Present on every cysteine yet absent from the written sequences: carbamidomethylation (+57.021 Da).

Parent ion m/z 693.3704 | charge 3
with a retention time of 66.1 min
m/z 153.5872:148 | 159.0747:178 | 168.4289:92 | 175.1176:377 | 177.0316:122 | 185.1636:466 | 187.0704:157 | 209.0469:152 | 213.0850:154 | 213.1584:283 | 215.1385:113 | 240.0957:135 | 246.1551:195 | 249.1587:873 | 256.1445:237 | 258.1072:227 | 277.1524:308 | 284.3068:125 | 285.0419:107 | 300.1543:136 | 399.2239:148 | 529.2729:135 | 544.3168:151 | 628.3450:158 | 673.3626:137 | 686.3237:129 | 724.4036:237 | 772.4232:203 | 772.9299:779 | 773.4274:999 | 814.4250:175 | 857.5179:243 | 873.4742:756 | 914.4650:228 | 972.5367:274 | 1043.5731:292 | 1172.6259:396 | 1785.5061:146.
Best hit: YLEQPPAGHLDAAVTQIVR [highly likely, 90%]
Modifications: none
Molecular formula: C93H148N26O28
Mass error: -3.0 ppm
Source protein: ATP-dependent RNA helicase HrpB (hrpB, A0A0K2GCM0)
Protein's organism: Nitrospira moscoviensis
Precursor neutral mass: 2077.089 Da
Order taken from the database: Y1-L2, E3-Q4, P6-L10, A12-V18
Fragment annotation: 175.1176 y1, 249.1587 a2, 258.1072 int(DAA), 277.1524 b2, 300.1543 int(LDA), 724.4036 y14++, 772.9299 y15++, 773.4274 y15++ 13C, 857.5179 y8, 972.5367 y9

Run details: Origin (species): Nitrospira moscoviensis. Conditions of this sample: run type: fraction series; strain: M-1; genome: NZ_CP011801.1; material: cells; medium: NOB mineral salts medium with nitrite; setting: membrane bioreactor, steady state; extract: soluble protein fraction, high pH reversed-phase fractionated; fraction: high pH fraction 5. The peptides result from digestion with trypsin. Spectra were acquired on Q Exactive.